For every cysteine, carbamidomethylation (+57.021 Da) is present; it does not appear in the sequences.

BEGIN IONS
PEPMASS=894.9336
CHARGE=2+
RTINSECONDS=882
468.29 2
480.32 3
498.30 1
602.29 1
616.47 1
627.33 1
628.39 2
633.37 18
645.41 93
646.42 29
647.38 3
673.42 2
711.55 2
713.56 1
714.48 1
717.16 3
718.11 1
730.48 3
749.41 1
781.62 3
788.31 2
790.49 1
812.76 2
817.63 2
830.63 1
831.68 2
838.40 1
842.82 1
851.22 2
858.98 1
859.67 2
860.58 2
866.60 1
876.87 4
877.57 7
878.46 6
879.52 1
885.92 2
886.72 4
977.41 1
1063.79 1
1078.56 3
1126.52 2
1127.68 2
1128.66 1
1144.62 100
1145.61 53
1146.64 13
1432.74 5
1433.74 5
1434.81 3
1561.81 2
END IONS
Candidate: KVEPSGITCGDPPERF
Posterior probability: 90%
Mods: only the fixed ones
Chemical formula: C77H121N21O26S
Precursor mass error: +0.8 ppm
Matched intensity: 73%
Backbone bonds with an ion: 4 of 15
Species: Homo sapiens
Precursor neutral mass: 1787.853 Da
Cleavage: one end was not made by the enzyme
Ions assigned: {"y5": 645.41, "y9": 1078.56, "y13": 1432.74, "y13 2+": 717.16, "y14 2+": 781.62, "b7": 711.55, "b11": 1144.62, "y8-H2O 2+": 480.32, "y5 iso1": 646.42, "b11 iso1": 1145.61, "y13 iso1": 1433.74}

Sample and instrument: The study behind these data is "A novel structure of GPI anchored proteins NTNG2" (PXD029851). Source species: Homo sapiens. Sample conditions: strain: Expi293F; material: purified protein from PI-PLC-released cell supernatant; genotype: transient expression of HA-NTNG2; extract: HA affinity purification, in-gel chymotrypsin digest. Digestion of the proteins employed chymotrypsin. MS/MS acquired on LTQ Orbitrap Velos. Low-resolution MS/MS; allow 0.5 m/z on fragment masses.